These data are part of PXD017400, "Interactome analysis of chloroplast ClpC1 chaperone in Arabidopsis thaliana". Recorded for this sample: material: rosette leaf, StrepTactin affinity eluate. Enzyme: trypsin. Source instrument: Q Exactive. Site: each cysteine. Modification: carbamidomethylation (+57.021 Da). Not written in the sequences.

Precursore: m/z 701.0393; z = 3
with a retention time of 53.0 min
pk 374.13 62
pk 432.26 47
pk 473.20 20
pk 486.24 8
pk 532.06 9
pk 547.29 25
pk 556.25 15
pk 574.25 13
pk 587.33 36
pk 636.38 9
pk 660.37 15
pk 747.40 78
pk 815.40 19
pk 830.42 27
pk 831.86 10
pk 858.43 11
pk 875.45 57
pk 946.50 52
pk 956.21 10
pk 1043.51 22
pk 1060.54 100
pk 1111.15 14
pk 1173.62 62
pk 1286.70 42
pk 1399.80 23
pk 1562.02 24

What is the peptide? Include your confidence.
  (ac)-AMEVTQLLINAQSIDGTVR - high, 99%

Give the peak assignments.
y10 (1060.54); y7 (747.40); b3 (374.13); y11 (1173.62); y8 (875.45); y9 (946.50); y4 (432.26); y12 (1286.70); y5 (547.29); y13 (1399.80); y10-NH3 (1043.51); b4 (473.20); b7 (815.40); y6 (660.37); b5-H2O (556.25); b5 (574.25); y8-NH3 (858.43)

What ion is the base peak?
m/z 1060.54: y10, the last 10 residues (NAQSIDGTVR), charge 1+.

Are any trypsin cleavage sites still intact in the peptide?
No.

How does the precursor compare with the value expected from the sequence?
The mass error is +3.6 ppm, as the calculated m/z is 701.0368.